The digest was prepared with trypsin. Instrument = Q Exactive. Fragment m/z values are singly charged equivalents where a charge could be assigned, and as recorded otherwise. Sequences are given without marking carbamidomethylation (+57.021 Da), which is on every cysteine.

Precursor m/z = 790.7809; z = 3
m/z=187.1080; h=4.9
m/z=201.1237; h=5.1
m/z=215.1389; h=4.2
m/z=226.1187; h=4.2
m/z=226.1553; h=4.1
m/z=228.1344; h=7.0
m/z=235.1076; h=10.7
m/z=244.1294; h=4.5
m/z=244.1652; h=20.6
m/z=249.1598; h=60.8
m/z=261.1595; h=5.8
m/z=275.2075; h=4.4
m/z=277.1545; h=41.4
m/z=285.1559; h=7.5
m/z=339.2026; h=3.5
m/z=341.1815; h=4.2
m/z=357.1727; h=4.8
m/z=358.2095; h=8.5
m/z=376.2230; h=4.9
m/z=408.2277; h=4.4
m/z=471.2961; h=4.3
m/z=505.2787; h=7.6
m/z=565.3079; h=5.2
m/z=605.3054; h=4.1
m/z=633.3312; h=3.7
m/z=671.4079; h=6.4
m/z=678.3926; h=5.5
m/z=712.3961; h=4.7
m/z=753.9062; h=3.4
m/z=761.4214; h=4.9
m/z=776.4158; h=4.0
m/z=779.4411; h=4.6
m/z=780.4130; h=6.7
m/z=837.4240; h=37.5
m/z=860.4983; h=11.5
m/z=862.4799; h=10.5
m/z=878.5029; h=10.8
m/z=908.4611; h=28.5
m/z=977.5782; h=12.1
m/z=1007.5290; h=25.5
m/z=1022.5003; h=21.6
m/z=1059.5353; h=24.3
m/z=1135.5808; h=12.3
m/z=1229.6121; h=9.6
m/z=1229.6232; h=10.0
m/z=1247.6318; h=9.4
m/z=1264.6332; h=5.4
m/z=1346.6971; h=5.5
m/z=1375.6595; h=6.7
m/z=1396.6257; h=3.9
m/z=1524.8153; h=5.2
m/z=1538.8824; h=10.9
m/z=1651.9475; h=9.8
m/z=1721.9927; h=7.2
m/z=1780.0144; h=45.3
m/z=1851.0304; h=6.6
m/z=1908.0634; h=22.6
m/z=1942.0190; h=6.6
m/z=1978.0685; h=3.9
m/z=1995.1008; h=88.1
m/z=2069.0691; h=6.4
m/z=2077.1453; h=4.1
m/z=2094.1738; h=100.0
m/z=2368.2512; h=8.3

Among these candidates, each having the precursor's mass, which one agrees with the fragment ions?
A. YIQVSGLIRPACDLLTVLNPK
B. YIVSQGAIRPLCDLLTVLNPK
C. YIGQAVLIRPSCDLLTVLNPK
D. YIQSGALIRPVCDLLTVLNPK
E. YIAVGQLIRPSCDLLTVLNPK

Candidate B, YIVSQGAIRPLCDLLTVLNPK. Series b and y, matched ions: 8 for A, 12 for B, 6 for C, 6 for D and 6 for E.

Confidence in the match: 0.99
Assignments: 244.1652 (y2) | 358.2095 (y3) | 471.2961 (y4) | 671.4079 (y6) | 1538.8824 (y13) | 1651.9475 (y14) | 1780.0144 (y16) | 1908.0634 (y17) | 1995.1008 (y18) | 2094.1738 (y19) | 277.1545 (b2) | 376.2230 (b3) | 226.1553 (y2-H2O) | 341.1815 (y3-NH3) | 761.4214 (y13-NH3(2+)) | 1978.0685 (y18-NH3) | 2077.1453 (y19-NH3) | 249.1598 (a2) | 187.1080 (internal VS) | 201.1237 (internal TV) | 215.1389 (internal LT) | 228.1344 (internal LN)